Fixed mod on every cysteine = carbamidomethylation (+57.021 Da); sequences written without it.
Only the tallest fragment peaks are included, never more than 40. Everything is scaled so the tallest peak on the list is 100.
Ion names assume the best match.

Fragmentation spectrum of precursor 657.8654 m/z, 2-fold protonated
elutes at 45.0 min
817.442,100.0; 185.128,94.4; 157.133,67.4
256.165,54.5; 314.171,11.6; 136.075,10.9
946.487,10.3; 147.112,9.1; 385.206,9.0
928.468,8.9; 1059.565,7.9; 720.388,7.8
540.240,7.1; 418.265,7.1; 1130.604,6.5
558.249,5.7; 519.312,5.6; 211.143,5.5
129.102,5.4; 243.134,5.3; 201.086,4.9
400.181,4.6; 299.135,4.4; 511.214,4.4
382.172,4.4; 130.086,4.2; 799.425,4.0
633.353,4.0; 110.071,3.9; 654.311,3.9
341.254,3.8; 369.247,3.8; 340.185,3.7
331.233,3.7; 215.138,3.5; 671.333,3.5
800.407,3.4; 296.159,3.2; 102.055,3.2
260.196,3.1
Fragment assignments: 147.112 (y1 +K) | 260.196 (y2 +L) | 331.233 (y3 +A) | 418.265 (y4 +S) | 519.312 (y5 +T) | 633.353 (y6 +N) | 720.388 (y7 +S) | 817.442 (y8 +P) | 946.487 (y9 +E) | 1059.565 (y10 +L) | 1130.604 (y11 +A) | 185.128 (b2 +AL) | 256.165 (b3 +A) | 369.247 (b4 +L) | 129.102 (y1-H2O) | 130.086 (y1-NH3) | 799.425 (y8-H2O) | 800.407 (y8-NH3) | 928.468 (y9-H2O) | 157.133 (a2) | 341.254 (a4) | 215.138 (int(LE-CO)) | 243.134 (int(LE)) | 296.159 (int(ALE-H2O)) | 299.135 (int(PSN)) | 314.171 (int(ALE)) | 340.185 (int(LEP)) | 400.181 (int(PSNT)) | 558.249 (int(PSNTSA)) | 102.055 (imm(E))
Proposed sequence: ALALEPSNTSALK - 0.99
Bonds covered: 11 of 12; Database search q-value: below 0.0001; Protein: Uncharacterized protein (HMPREF9195_01049, A0AA87TF90); Protein positions: 427-439; Residues the ladder does not order: A1-L2

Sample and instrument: Recorded for this sample: material: cell pellet. Protein digestion was performed with trypsin. Instrument of acquisition: Q Exactive.